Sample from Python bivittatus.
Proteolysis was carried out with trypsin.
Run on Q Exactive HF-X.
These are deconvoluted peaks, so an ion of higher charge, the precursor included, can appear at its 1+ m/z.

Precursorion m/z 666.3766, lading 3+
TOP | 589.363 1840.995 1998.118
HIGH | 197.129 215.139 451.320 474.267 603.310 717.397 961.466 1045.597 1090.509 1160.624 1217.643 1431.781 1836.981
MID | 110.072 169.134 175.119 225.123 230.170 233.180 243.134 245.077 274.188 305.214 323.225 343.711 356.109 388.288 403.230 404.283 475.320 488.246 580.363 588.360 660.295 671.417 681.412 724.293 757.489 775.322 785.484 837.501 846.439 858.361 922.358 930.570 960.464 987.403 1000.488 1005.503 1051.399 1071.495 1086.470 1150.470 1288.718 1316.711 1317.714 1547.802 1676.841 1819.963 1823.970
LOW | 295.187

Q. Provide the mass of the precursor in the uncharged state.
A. The m/z less the proton mass (1.00728), all multiplied by 3, is 1996.108 Da.

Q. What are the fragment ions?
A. 305.214 intact tag, 451.320 y1, 580.363 y2, 671.417 b3-NH3, 681.412 y3, 837.501 y5, 930.570 b5, 1045.597 b6, 1160.624 b7, 1217.643 b8, 1288.718 a9, 1316.711 b9, 1317.714 b9+i

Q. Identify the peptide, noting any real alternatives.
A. [+304.2071]-RVQIEDDGVTEK[+304.2071] (almost certain)

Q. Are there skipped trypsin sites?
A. 1, after R1.

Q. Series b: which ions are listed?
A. b5, b6, b7, b8 and b9.